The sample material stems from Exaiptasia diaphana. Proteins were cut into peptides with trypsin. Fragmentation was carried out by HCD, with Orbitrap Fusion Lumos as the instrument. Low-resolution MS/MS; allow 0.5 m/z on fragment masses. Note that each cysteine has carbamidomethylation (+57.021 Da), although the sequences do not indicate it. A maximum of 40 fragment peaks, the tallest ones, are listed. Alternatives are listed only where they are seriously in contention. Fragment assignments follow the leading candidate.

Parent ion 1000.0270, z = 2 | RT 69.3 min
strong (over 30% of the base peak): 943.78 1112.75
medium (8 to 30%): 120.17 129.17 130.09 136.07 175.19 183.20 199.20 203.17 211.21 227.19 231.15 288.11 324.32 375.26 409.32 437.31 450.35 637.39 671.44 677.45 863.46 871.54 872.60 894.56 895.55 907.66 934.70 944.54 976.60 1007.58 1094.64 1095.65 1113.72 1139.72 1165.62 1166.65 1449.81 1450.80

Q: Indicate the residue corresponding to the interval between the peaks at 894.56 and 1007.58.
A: Measured gap 113.02 versus residue mass 113.08: a match to leucine or isoleucine (L/I).

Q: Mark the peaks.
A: {"y(1)": 175.19, "y(3)": 375.26, "y(5)": 637.39, "y(7)": 894.56, "y(8)": 1007.58, "y(9)": 1094.64, "y(10)": 1165.62, "y(13)": 1449.81, "y(17)++": 943.78, "b(2)": 211.21, "b(4)": 437.31, "y(17)-H2O++": 934.70, "a(2)": 183.20, "a(4)": 409.32, "imm. F": 120.17, "y(9) isotope": 1095.65, "y(10) isotope": 1166.65, "y(13) isotope": 1450.80}

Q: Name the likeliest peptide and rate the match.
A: LPPEIGNLASLQEFDISR
Probability: 99%
Lower-ranked matches: none close

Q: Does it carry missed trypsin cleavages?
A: Zero missed sites.

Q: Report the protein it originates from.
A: PDZ domain-containing protein (A0A913YDQ7), residues 74 to 91.